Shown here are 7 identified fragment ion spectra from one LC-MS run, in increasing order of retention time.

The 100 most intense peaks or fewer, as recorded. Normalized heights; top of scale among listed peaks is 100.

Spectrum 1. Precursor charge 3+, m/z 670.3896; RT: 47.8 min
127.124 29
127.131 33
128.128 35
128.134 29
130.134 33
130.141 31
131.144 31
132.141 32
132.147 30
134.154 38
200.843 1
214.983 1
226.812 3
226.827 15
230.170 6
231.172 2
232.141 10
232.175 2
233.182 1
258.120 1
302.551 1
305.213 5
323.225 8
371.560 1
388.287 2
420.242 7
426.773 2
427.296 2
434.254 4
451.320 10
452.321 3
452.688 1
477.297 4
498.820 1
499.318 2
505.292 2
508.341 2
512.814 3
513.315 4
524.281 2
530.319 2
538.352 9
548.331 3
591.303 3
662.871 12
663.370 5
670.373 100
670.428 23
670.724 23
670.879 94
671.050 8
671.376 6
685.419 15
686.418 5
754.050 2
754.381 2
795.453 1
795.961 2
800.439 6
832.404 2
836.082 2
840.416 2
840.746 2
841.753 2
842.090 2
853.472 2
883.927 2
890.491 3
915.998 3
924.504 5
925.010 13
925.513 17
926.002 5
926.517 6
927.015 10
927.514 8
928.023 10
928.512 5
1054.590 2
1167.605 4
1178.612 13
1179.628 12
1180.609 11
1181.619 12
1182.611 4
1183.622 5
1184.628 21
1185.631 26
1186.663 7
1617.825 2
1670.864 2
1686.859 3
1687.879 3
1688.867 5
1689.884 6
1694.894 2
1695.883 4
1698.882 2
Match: (+304.21)-DK(+304.21)TAANN(+0.98)FSK(+304.21)
ID confidence: 98%
Competing matches: n/a
Explained peaks:
mz,ion
451.320,y1
538.352,y2
685.419,y3
800.439,y4
795.453,y9²⁺
420.242,b1
426.773,b2²⁺
477.297,b3²⁺
512.814,b4²⁺
548.331,b5²⁺
662.871,b7²⁺
305.213,tag ion
127.124,reporter
127.131,reporter
128.128,reporter
128.134,reporter
130.134,reporter
130.141,reporter
131.144,reporter
132.141,reporter
132.147,reporter
134.154,reporter
452.321,y1+i
513.315,b4²⁺+i
663.370,b7²⁺+i
686.418,y3+i
795.961,y9²⁺+i

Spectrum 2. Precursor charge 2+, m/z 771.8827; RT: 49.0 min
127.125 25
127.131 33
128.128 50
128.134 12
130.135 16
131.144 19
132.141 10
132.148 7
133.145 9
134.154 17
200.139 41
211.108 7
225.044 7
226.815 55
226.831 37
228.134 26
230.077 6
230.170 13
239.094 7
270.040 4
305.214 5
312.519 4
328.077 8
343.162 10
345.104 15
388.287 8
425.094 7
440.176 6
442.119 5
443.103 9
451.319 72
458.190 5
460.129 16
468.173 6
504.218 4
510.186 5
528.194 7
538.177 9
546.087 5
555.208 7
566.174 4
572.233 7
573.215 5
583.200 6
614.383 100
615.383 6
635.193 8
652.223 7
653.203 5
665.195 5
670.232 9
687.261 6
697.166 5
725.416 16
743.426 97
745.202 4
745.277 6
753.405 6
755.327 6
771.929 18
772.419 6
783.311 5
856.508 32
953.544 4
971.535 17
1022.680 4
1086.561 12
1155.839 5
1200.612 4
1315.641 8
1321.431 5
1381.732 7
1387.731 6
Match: NLDNDDIEYK(+304.21)
ID confidence: 99%
Competing matches: n/a
Explained peaks:
mz,ion
451.319,y1
614.383,y2
743.426,y3
856.508,y4
971.535,y5
1086.561,y6
1200.612,y7
1315.641,y8
228.134,b2
343.162,b3
572.233,b5
687.261,b6
725.416,y3-H2O
211.108,b2-NH3
440.176,b4-NH3
555.208,b5-NH3
670.232,b6-NH3
783.311,b7-NH3
200.139,a2
230.077,DN internal
345.104,DND internal
458.190,LDND internal
460.129,DNDD internal
305.214,tag ion
127.125,reporter
127.131,reporter
128.128,reporter
128.134,reporter
130.135,reporter
131.144,reporter
132.141,reporter
132.148,reporter
133.145,reporter
134.154,reporter
615.383,y2+i

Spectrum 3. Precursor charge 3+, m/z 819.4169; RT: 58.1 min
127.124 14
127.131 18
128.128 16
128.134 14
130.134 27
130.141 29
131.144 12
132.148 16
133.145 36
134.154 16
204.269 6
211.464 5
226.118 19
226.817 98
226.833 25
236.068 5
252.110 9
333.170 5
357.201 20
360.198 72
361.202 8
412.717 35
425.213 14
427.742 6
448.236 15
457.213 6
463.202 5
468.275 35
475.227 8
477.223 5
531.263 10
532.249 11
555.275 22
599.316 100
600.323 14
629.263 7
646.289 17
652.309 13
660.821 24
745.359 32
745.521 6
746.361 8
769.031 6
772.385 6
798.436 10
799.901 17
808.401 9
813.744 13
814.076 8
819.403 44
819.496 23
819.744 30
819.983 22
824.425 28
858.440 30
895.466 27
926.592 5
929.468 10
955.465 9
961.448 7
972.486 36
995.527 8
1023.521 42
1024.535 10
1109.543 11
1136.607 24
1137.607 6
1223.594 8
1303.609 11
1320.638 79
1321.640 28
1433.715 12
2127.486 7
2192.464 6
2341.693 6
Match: (+304.21)-YMPQAQLPNHNIVNGN(+0.98)GAGR
ID confidence: 95%
Competing matches: n/a
Explained peaks:
mz,ion
360.198,y4
475.227,y5
532.249,y6
646.289,y7
745.359,y8
858.440,y9
972.486,y10
1109.543,y11
555.275,y11²⁺
1223.594,y12
1320.638,y13
660.821,y13²⁺
1433.715,y14
929.468,y18²⁺
468.275,b1
599.316,b2
824.425,b4
895.466,b5
1023.521,b6
1136.607,b7
799.901,b11²⁺
629.263,y7-NH3
955.465,y10-NH3
1303.609,y13-NH3
652.309,y13-NH3²⁺
808.401,y16-NH3²⁺
995.527,a6
813.744,prec-NH3³⁺
226.118,PQ internal
252.110,NH internal
425.213,PQAQ internal
463.202,PNHN internal
127.124,reporter
127.131,reporter
128.128,reporter
128.134,reporter
130.134,reporter
130.141,reporter
131.144,reporter
132.148,reporter
133.145,reporter
134.154,reporter
361.202,y4+i
600.323,b2+i
746.361,y8+i
814.076,prec-NH3³⁺+i
1137.607,b7+i
1321.640,y13+i

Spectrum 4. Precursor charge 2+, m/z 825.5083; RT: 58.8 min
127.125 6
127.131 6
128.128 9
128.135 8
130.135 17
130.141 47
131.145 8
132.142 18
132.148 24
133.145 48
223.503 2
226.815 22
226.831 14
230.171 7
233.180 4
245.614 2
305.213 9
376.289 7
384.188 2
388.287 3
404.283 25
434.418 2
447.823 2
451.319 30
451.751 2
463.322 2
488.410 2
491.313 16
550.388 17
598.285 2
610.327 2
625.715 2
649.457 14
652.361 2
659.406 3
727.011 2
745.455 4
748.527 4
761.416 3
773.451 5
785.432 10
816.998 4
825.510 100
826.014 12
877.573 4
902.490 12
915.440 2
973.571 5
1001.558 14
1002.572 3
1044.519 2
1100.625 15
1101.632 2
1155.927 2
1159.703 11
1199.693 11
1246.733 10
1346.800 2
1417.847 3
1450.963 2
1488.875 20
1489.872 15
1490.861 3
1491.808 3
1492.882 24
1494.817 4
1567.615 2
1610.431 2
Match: (+304.21)-VSPANEVVVK(+304.21)
ID confidence: 99%
Competing matches: n/a
Explained peaks:
mz,ion
451.319,y1
550.388,y2
649.457,y3
748.527,y4
877.573,y5
1159.703,y8
1246.733,y9
404.283,b1
491.313,b2
659.406,b4
773.451,b5
902.490,b6
1001.558,b7
1100.625,b8
1199.693,b9
376.289,a1
463.322,a2
745.455,a5
816.998,prec-NH3²⁺
825.510,prec²⁺
305.213,tag ion
127.125,reporter
127.131,reporter
128.128,reporter
128.135,reporter
130.135,reporter
130.141,reporter
131.145,reporter
132.142,reporter
132.148,reporter
133.145,reporter
826.014,prec²⁺+i
1101.632,b8+i

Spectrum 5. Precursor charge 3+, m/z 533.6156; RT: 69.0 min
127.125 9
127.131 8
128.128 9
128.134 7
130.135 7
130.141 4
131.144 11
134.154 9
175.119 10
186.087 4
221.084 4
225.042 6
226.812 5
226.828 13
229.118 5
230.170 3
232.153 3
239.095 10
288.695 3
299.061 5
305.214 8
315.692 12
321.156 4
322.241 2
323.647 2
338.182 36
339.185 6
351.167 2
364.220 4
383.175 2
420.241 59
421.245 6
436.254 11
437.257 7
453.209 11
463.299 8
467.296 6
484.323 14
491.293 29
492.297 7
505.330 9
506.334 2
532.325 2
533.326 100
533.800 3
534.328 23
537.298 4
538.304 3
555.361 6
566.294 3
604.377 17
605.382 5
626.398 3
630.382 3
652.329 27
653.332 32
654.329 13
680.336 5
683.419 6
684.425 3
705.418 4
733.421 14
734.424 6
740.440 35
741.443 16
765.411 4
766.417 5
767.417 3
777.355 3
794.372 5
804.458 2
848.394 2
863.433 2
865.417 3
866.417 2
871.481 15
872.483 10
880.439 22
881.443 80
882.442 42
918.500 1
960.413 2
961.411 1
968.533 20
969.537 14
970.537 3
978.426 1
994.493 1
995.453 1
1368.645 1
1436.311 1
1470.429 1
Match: (+304.21)-WLEANNIDYR with an M+1 precursor
ID confidence: 99%
Competing matches: n/a
Explained peaks:
mz,ion
175.119,y1
338.182,y2
453.209,y3
566.294,y4
680.336,y5
794.372,y6
865.417,y7
491.293,b1
604.377,b2
733.421,b3
804.458,b4
918.500,b5
321.156,y2-NH3
777.355,y6-NH3
848.394,y7-NH3
463.299,a1
305.214,tag ion
127.125,reporter
127.131,reporter
128.128,reporter
128.134,reporter
130.135,reporter
130.141,reporter
131.144,reporter
134.154,reporter
339.185,y2+i
492.297,b1+i
605.382,b2+i
734.424,b3+i
866.417,y7+i

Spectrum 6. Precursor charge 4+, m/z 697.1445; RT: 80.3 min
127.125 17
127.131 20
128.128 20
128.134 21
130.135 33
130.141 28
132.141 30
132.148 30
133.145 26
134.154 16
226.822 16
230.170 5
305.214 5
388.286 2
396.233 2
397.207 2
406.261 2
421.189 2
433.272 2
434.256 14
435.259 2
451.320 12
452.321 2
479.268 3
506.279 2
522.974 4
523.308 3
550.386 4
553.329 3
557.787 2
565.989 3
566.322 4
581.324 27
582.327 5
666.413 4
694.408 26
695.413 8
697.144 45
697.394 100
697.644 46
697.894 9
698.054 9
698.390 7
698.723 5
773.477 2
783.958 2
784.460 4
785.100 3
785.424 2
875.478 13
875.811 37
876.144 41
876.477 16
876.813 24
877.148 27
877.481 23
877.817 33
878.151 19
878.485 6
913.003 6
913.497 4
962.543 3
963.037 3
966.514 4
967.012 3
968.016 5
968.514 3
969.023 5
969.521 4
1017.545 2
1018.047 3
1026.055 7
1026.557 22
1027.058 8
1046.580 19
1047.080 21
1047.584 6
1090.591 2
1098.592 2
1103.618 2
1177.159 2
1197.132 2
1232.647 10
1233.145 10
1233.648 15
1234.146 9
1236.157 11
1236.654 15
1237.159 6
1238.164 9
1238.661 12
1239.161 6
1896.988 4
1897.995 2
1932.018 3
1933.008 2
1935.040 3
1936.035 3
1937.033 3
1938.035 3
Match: (+304.21)-EFIPAVEEGFK(+304.21)EQTVK(+304.21) with a sodium ion in place of a proton (+21.982 Da); the site is not settled
ID confidence: 90%
Competing matches: n/a
Explained peaks:
mz,ion
451.320,y1
550.386,y2
783.958,y8²⁺
522.974,y8³⁺
565.989,y9³⁺
913.003,y10²⁺
962.543,y11²⁺
1046.580,y13²⁺
434.256,b1
581.324,b2
694.408,b3
406.261,a1
553.329,a2
666.413,a3
697.144,prec⁴⁺
397.207,PAVE internal
305.214,tag ion
127.125,reporter
127.131,reporter
128.128,reporter
128.134,reporter
130.135,reporter
130.141,reporter
132.141,reporter
132.148,reporter
133.145,reporter
134.154,reporter
435.259,b1+i
452.321,y1+i
523.308,y8³⁺+i
566.322,y9³⁺+i
582.327,b2+i
695.413,b3+i
697.394,prec⁴⁺+i
697.644,prec⁴⁺+2i
697.894,prec⁴⁺+3i
784.460,y8²⁺+i
913.497,y10²⁺+i
963.037,y11²⁺+i
1047.080,y13²⁺+i
1047.584,y13²⁺+2i

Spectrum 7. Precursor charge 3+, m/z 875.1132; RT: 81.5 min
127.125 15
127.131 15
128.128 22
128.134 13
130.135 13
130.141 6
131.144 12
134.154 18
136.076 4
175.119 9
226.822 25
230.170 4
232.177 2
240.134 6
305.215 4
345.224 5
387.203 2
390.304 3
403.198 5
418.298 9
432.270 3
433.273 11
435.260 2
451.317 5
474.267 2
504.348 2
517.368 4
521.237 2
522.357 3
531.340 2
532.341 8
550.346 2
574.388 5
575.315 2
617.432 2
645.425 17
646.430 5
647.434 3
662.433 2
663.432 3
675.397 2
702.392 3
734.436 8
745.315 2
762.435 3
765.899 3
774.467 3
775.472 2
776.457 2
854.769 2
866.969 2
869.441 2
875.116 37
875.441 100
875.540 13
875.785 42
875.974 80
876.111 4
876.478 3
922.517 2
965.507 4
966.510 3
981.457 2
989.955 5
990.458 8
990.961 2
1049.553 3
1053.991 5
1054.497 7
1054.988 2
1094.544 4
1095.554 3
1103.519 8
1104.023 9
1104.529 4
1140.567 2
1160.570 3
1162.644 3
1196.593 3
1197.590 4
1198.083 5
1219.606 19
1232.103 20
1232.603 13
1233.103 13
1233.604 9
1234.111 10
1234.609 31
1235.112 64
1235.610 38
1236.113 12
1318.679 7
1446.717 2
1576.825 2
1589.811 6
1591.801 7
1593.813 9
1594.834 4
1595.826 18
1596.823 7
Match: (+304.21)-LVGAPPGYVGYEEGGYLTEAVR, carrying a sodium ion in place of a proton (+21.982 Da) at an undetermined site
ID confidence: 90%
Competing matches: n/a
Explained peaks:
mz,ion
175.119,y1
345.224,y3
474.267,y4
575.315,y5
965.507,y9
1094.544,y10
989.955,y18²⁺
1053.991,y20²⁺
1103.519,y21²⁺
418.298,b1
517.368,b2
574.388,b3
645.425,b4
981.457,y18-NH3²⁺
390.304,a1
617.432,a4
869.441,prec-NH3³⁺
875.116,prec³⁺
136.076,immonium Y
305.215,tag ion
127.125,reporter
127.131,reporter
128.128,reporter
128.134,reporter
130.135,reporter
130.141,reporter
131.144,reporter
134.154,reporter
646.430,b4+i
647.434,b4+2i
966.510,y9+i
990.458,y18²⁺+i
990.961,y18²⁺+2i
1054.497,y20²⁺+i
1095.554,y10+i
1104.023,y21²⁺+i
1104.529,y21²⁺+2i

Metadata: The protein sample was treated with trypsin for digestion. Instrument | Orbitrap Fusion Lumos.